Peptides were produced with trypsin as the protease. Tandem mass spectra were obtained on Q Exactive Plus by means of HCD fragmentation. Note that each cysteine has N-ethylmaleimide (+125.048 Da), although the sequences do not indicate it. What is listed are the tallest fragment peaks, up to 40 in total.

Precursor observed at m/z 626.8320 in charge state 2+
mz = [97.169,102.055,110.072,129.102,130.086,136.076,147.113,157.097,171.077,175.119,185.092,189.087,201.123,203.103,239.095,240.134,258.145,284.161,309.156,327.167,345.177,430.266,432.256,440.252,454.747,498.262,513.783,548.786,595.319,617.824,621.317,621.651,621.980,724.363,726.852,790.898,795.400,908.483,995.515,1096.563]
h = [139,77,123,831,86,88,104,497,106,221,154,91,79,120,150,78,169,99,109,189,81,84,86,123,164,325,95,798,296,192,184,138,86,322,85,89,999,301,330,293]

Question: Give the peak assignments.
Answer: 175.119 [y1+ +R]; 432.256 [y3+ +KE]; 595.319 [y4+ +Y]; 724.363 [y5+ +E]; 795.400 [y6+ +A]; 908.483 [y7+ +L]; 454.747 [y7++]; 995.515 [y8+ +S]; 498.262 [y8++]; 1096.563 [y9+ +T]; 548.786 [y9++]; 157.097 [b2+ +GV]; 258.145 [b3+ +T]; 345.177 [b4+ +S]; 240.134 [b3-H2O+]; 327.167 [b4-H2O+]; 440.252 [b5-H2O+]; 129.102 [a2+]; 617.824 [p-H2O++]; 171.077 [int. TS-H2O]; 189.087 [int. TS]; 201.123 [int. VT]; 102.055 [imm. E]; 136.076 [imm. Y]

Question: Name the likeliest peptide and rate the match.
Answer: GVTSLAEYKER
Estimated confidence: firm

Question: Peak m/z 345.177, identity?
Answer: m/z 345.177 represents b4+, namely the first 4 residues (GVTS), charge 1+.

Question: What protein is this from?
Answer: Heat shock protein 83 (Gp93, Q9VAY2), residues 517 to 527.

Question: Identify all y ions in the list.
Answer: y1, y3, y4, y5, y6, y7, y8 and y9.